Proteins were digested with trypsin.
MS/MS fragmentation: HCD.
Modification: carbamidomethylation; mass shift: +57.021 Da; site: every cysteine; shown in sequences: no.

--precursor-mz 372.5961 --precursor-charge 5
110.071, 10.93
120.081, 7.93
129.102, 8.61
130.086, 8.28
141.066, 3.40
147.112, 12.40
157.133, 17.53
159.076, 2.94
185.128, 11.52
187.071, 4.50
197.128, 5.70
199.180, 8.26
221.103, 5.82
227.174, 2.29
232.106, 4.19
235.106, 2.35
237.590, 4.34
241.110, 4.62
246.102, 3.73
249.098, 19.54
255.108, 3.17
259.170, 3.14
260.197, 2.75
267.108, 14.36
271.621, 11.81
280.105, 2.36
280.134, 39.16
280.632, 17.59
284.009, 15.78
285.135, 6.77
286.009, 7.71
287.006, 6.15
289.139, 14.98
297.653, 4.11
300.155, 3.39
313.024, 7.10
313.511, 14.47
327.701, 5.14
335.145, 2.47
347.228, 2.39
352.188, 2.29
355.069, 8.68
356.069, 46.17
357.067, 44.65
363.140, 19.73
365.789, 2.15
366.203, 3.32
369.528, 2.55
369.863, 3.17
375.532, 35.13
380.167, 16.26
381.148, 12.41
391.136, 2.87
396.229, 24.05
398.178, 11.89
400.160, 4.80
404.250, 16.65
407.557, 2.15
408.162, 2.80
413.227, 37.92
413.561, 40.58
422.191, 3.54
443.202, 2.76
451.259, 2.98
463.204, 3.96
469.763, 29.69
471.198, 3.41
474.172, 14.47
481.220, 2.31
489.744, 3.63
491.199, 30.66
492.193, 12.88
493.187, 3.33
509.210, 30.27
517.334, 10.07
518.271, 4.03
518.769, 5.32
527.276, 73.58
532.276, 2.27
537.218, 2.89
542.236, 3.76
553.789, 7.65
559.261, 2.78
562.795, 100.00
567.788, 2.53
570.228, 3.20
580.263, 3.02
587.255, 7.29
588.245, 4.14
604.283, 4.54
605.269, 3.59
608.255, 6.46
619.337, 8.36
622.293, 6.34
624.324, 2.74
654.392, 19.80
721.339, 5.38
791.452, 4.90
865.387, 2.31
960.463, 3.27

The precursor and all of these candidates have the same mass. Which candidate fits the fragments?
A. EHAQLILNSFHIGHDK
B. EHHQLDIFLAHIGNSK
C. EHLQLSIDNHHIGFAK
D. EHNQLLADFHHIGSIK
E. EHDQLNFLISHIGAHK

D fits best. Matched fragment ions of the b and y series: 2 for A, 2 for B, 2 for C, 22 for D and 2 for E.

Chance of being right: 0.99
Labelled peaks:
  110.071 H immonium
  120.081 F immonium
  129.102 y1-H2O
  130.086 y1-NH3
  147.112 y1
  157.133 internal-LA-CO
  159.076 internal-AD-CO
  185.128 internal-LA
  187.071 internal-AD
  199.180 internal-LL-CO
  227.174 internal-LL
  246.102 b4-H2O++
  249.098 b2-H2O
  255.108 b4++
  259.170 y5++
  260.197 y2
  267.108 b2
  285.135 internal-FH
  300.155 internal-LAD
  313.511 y8+++
  327.701 y6++
  347.228 y3
  363.140 b3-H2O
  375.532 y10+++
  380.167 internal-HNQ
  381.148 b3
  396.229 y7++
  400.160 internal-DFH
  404.250 y4
  413.227 y11+++
  413.561 y11+++ isotope
  422.191 internal-FHH
  469.763 y8++
  471.198 internal-ADFH
  491.199 b4-H2O
  509.210 b4
  517.334 y5
  518.271 y9-H2O++
  527.276 y9++
  537.218 internal-DFHH
  553.789 y10-H2O++
  562.795 y10++
  604.283 b5-H2O
  605.269 b5-NH3
  619.337 y11++
  622.293 b5
  654.392 y6
  791.452 y7